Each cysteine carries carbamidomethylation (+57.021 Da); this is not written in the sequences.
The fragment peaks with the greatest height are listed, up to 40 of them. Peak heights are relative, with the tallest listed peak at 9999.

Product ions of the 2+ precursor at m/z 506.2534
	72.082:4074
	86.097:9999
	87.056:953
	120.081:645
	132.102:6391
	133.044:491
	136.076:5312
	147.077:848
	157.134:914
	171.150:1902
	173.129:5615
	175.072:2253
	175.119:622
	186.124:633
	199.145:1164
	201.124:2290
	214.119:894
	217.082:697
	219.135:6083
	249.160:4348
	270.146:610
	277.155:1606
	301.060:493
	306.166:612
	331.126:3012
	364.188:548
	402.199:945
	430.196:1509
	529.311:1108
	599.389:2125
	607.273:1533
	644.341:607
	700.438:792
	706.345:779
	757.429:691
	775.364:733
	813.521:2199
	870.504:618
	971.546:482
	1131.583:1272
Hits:
  YLSENVSSL	very strong, 99%
Modifications: none
Chemical formula: C44H70N10O17
Monoisotopic mass: 1010.4920 Da
Error: +0.2 ppm
Share of listed intensity explained: 70%
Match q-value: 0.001
Neutral mass: 1010.492 Da
Order not fixed by the main ion series: Y1-L2, E4-N5
What each peak is:
132.102 → y1
219.135 → y2
306.166 → y3
277.155 → b2
364.188 → b3
607.273 → b5
706.345 → b6
201.124 → y2-H2O
775.364 → b7-H2O
249.160 → a2
147.077 → internal-SS-CO
175.072 → internal-SS
186.124 → internal-NV-CO
214.119 → internal-NV
217.082 → internal-SE
331.126 → internal-SEN
430.196 → internal-SENV
72.082 → imm(V)
86.097 → imm(L/I)
87.056 → imm(N)
136.076 → imm(Y)

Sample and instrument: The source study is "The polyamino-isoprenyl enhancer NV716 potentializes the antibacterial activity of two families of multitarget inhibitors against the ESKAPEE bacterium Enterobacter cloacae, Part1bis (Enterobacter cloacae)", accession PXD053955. The sample analysed here came from Enterobacter cloacae. Recorded for this sample: strain: ATCC 23355; material: cell lysate; extract: streptavidin enrichment of click-labelled proteins. Enzyme: trypsin. Instrument for these spectra: Q Exactive Plus. Fragments with a clear isotope pattern were recalculated as singly charged ions.